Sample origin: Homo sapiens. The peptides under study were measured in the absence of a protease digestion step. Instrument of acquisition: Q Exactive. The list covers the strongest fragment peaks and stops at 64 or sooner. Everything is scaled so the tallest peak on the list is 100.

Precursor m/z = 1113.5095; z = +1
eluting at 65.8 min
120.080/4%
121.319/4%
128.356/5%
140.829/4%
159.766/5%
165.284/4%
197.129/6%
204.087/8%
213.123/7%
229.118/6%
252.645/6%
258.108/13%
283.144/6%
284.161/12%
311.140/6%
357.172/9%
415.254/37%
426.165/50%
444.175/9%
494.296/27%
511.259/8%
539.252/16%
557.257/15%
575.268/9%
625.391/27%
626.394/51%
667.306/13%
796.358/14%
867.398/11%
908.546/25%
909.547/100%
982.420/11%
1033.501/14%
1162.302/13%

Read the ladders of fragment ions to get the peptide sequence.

The uncharged mass of the precursor at m/z 1113.5095 (1+) is 1112.502 Da.

b series, read from the N-terminus, beginning at a proton (1.007):
b2 311.140: +310.133 = possibly F + Y
b3 426.165: +115.025 = D
b4 539.252: +113.087 = L/I
b5 667.306: +128.054 = Q
b6 796.358: +129.052 = E
b7 867.398: +71.040 = A
b8 982.420: +115.022 = D
Step from the final b ion to the whole peptide (MH+ - H2O): 113.08 = L/I

Putting the steps together: [310.133 Da]DLQEADL. This is not a full sequence. L = Leu or Ile.

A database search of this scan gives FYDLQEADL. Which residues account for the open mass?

The gap of 310.133 is FY, calculated 310.132.
Its calculated mass is 1112.503 Da, and the precursor gives 1112.502.

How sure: 99%
Marked peaks: 426.165 -> b3, 539.252 -> b4, 557.257 -> y5-H2O, 796.358 -> b6, 667.306 -> b5, 982.420 -> b8, 867.398 -> b7, 444.175 -> internal QEAD, 575.268 -> y5, 511.259 -> a4, 229.118 -> y2-H2O, 311.140 -> b2, 283.144 -> a2, 120.080 -> imm. F